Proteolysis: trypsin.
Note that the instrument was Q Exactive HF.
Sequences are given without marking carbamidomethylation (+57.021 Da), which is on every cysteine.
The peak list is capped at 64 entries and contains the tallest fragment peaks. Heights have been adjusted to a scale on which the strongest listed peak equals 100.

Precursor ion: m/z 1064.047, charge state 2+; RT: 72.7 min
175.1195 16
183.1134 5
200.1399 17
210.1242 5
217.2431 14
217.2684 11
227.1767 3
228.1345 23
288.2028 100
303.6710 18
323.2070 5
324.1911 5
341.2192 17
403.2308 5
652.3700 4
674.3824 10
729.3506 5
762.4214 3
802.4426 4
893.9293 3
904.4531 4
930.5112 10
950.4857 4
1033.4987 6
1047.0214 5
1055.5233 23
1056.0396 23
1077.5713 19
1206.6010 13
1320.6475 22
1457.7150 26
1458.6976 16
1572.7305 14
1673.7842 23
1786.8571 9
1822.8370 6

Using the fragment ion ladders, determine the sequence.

The precursor's neutral mass is 2126.079 Da, given m/z 1064.047 and charge 2+.

y series (read from the C-terminus; start 19.018, water plus a proton):
y1 175.1195: +156.1017 = R
y2 288.2028: +113.0833 = L/I
y3 403.2308: +115.0280 = D
y(n) 674.3824: +271.1516 = a gap, left open
y(n) 802.4426: +128.0602 = Q
y(n) 930.5112: +128.0686 = Q
y(n) 1077.5713: +147.0601 = F
y(n) 1206.6010: +129.0297 = E
y(n) 1320.6475: +114.0465 = N
y(n) 1457.7150: +137.0675 = H
y(n) 1572.7305: +115.0155 = D
y(n) 1673.7842: +101.0537 = T
y(n) 1786.8571: +113.0729 = L/I
From the final y ion to the whole peptide (MH+): 340.23 = a gap, left open

The b ladder begins at 1.007 (a proton) and is read from the N-terminus:
b2 228.1345: +227.1272 = maybe A + R, or L/I + N, or Q + V; order not shown
b3 341.2192: +113.0847 = L/I

Sequence with mass gaps: [227.1272 Da]LLTDHNEFQQ[271.1516 Da]DLR. L is written for L/I.

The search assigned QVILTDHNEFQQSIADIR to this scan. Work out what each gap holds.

Gap 227.1272 -> QV (227.127)
Gap 271.1516 -> SIA (271.153)
Peptide mass: 2126.076 Da (calculated).

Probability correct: 99%
Identified fragments:
ion	m/z
y1+	175.1195
y2+	288.2028
y3+	403.2308
y6+	674.3824
y7+	802.4426
y8+	930.5112
y9+	1077.5713
y10+	1206.6010
y11+	1320.6475
y12+	1457.7150
y12++	729.3506
y13+	1572.7305
y14+	1673.7842
y15+	1786.8571
y15++	893.9293
y16++	950.4857
b2+	228.1345
b3+	341.2192
b2-H2O+	210.1242
b3-H2O+	323.2070
b3-NH3+	324.1911
b6-H2O+	652.3700
b8-NH3+	904.4531
b9-NH3+	1033.4987
b16-NH3+	1822.8370
a2+	200.1399
prec-NH3++	1055.5233
internal IL	227.1767